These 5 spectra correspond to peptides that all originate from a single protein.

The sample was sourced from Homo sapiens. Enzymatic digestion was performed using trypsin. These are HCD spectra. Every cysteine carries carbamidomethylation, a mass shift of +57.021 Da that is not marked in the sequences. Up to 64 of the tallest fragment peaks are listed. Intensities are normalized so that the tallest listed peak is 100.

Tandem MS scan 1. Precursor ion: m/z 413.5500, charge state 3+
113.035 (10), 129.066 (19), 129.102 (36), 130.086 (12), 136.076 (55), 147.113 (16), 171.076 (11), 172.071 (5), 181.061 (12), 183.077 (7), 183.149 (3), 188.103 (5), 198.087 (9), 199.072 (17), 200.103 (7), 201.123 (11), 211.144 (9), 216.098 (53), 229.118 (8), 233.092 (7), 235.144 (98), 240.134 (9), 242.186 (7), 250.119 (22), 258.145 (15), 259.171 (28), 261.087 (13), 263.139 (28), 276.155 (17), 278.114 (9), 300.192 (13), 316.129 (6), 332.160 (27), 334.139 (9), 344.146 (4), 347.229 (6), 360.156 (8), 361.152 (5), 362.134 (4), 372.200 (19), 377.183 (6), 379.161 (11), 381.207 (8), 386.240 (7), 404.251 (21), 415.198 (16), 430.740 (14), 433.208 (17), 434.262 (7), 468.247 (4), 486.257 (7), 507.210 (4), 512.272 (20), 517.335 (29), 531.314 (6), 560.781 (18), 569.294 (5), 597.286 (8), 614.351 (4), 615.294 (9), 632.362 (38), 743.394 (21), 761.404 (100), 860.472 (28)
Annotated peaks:
ion	m/z
y1-H2O	129.102
y1-NH3	130.086
immonium Y	136.076
y1	147.113
a2	188.103
b2-H2O	198.087
b2-NH3	199.072
VE-CO internal	201.123
b2	216.098
VE internal	229.118
YV-CO internal	235.144
LK internal	242.186
NY-CO internal	250.119
y2-H2O	258.145
y4^2	259.171
YV internal	263.139
y2	276.155
NY internal	278.114
VEN[Deamidated] internal	344.146
b3-H2O	361.152
b3-NH3	362.134
y6-H2O^2	372.200
NYV internal	377.183
b3	379.161
y6^2	381.207
y3-H2O	386.240
y3	404.251
y7^2	430.740
EN[Deamidated]LK internal	486.257
YVEN[Deamidated] internal	507.210
y8^2	512.272
y4	517.335
y9-NH3^2	560.781
y9^2	569.294
y5-H2O	614.351
y5	632.362
y6-H2O	743.394
y6	761.404
y7	860.472
Call: TNYVEN[Deamidated]LKEK - 0.90

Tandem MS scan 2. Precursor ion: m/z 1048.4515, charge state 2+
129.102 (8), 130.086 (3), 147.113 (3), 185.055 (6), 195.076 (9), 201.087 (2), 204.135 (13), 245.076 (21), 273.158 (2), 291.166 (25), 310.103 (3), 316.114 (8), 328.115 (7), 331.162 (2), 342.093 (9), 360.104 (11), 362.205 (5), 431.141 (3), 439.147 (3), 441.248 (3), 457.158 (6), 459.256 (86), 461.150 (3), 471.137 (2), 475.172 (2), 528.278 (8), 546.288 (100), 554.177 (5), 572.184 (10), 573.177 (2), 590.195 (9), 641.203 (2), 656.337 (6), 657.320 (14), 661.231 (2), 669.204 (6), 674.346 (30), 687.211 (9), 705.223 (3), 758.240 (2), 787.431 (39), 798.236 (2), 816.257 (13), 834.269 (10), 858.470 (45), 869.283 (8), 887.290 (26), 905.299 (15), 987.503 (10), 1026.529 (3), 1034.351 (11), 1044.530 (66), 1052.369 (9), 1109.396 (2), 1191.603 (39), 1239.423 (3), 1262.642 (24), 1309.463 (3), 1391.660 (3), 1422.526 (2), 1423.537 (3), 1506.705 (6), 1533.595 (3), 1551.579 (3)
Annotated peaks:
ion	m/z
y1-H2O	129.102
y1-NH3	130.086
y1	147.113
EA internal	201.087
y2	204.135
DE internal	245.076
y3-H2O	273.158
y3	291.166
DEA internal	316.114
b3-H2O	328.115
DED-H2O internal	342.093
DED internal	360.104
y4	362.205
DDEA internal	431.141
y5-H2O	441.248
b4-H2O	457.158
y5	459.256
TDED internal	461.150
b4	475.172
y6-H2O	528.278
y6	546.288
b5-H2O	572.184
b5	590.195
y7-H2O	656.337
y7-NH3	657.320
y7	674.346
b6-H2O	687.211
b6	705.223
y8	787.431
b7-H2O	816.257
b7	834.269
y9	858.470
b8-H2O	887.290
b8	905.299
y10	987.503
y11-H2O	1026.529
b9-H2O	1034.351
y11	1044.530
b9	1052.369
b10	1109.396
y12	1191.603
y13	1262.642
b12	1309.463
y15	1506.705
b14-NH3	1533.595
Call: ETDEDDEAFGEALQSPASGK - 0.99

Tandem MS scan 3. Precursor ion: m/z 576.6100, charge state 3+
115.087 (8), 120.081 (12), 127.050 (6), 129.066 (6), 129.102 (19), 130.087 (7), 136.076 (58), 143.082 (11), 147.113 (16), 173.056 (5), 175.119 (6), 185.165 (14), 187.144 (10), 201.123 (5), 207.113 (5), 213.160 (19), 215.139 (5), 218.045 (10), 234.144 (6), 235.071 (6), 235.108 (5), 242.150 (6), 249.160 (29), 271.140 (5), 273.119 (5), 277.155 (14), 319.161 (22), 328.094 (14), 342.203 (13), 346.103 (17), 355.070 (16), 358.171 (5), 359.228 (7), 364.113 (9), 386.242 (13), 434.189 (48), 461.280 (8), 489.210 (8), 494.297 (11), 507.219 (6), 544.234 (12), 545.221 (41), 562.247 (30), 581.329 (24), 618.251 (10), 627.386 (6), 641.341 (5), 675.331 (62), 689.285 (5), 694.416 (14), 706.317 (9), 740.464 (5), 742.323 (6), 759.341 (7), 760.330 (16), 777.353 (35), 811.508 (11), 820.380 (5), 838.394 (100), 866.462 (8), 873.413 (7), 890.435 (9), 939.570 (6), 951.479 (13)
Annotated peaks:
ion	m/z
a2	115.087
immonium F	120.081
y1-H2O	129.102
y1-NH3	130.087
immonium Y	136.076
b2	143.082
y1	147.113
DG internal	173.056
SF-CO internal	207.113
SF internal	235.108
LQ internal	242.150
LY-CO internal	249.160
b3	271.140
SNA internal	273.119
LY internal	277.155
y3	319.161
b4	358.171
y4	434.189
y5-H2O	544.234
y5-NH3	545.221
y5	562.247
y6	675.331
b7-NH3	689.285
b7	706.317
b8-H2O	759.341
b8-NH3	760.330
b8	777.353
y7-H2O	820.380
y7	838.394
b9-NH3	873.413
b9	890.435
y8	951.479
Call: AAQSFSNALYLQDGDK - 0.90

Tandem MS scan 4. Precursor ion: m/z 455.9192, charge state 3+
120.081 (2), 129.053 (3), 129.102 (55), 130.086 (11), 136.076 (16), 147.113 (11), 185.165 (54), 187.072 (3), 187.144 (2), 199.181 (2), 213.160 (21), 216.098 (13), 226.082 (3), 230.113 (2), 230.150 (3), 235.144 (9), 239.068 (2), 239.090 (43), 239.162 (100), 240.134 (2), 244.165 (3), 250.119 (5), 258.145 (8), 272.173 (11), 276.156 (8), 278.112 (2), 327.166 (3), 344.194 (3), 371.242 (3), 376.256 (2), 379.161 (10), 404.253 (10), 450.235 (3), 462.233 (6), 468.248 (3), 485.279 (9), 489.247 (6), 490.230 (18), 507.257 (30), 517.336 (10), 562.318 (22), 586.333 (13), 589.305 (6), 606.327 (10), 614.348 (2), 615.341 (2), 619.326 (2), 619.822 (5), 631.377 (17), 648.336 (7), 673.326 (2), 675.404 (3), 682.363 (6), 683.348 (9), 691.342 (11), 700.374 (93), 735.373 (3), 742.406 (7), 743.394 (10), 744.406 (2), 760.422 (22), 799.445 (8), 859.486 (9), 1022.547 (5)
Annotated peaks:
ion	m/z
y1-H2O	129.102
y1-NH3	130.086
immonium Y	136.076
y1	147.113
b2	230.150
y2-H2O	258.145
y2	276.156
b3-NH3	327.166
b3	344.194
TNY internal	379.161
y3	404.253
b4-H2O	489.247
b4-NH3	490.230
b4	507.257
y4	517.336
b5-NH3	589.305
b5	606.327
y5-NH3	614.348
y10^2	619.326
y5	631.377
b6	735.373
y6-H2O	742.406
y6-NH3	743.394
y6	760.422
y7	859.486
y8	1022.547
Call: KTNYVENLKEK - 0.99

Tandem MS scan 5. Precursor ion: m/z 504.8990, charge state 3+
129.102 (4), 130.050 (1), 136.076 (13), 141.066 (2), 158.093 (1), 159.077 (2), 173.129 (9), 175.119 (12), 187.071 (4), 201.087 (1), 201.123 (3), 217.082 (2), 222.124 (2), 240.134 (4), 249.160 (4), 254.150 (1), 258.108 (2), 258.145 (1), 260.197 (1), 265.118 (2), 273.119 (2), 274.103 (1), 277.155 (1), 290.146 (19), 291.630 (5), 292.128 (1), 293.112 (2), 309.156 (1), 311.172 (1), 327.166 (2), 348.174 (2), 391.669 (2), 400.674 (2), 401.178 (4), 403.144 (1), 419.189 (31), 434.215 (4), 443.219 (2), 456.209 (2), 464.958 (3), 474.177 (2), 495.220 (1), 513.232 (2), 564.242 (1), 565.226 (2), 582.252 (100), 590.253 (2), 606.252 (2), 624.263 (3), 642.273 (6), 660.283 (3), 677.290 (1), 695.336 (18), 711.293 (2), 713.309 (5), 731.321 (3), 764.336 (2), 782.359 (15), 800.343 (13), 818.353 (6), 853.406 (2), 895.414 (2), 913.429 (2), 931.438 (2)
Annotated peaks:
ion	m/z
immonium Y	136.076
AS-H2O internal	141.066
y1-NH3	158.093
AS internal	159.077
SL-CO internal	173.129
y1	175.119
EG internal	187.071
EA internal	201.087
SL internal	201.123
SE internal	217.082
b2-H2O	240.134
LY-CO internal	249.160
GEA internal	258.108
b2	258.145
YE-CO internal	265.118
y2-NH3	273.119
SEG internal	274.103
LY internal	277.155
y2	290.146
y4^2	291.630
YE internal	293.112
b3-H2O	327.166
y5^2	348.174
b8-H2O^2	400.674
y3-H2O	401.178
SEGE internal	403.144
y3	419.189
b4-H2O	456.209
b5-H2O	513.232
y4-H2O	564.242
y4-NH3	565.226
y4	582.252
b6-H2O	642.273
b6	660.283
y5	695.336
b7-H2O	713.309
b7	731.321
b8-H2O	800.343
b8	818.353
y7	853.406
b9-H2O	913.429
b9	931.438
Call: EKSEGEASLYEDR - 0.99

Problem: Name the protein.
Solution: Outer dynein arm-docking complex subunit 4 (ODAD4, Q96NG3).

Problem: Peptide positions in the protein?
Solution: AAQSFSNALYLQDGDK (32-47), KTNYVENLKEK (496-506), TNYVENLKEK (497-506), EKSEGEASLYEDR (505-517), ETDEDDEAFGEALQSPASGK (547-566).

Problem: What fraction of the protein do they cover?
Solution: 58/672 residues (9%).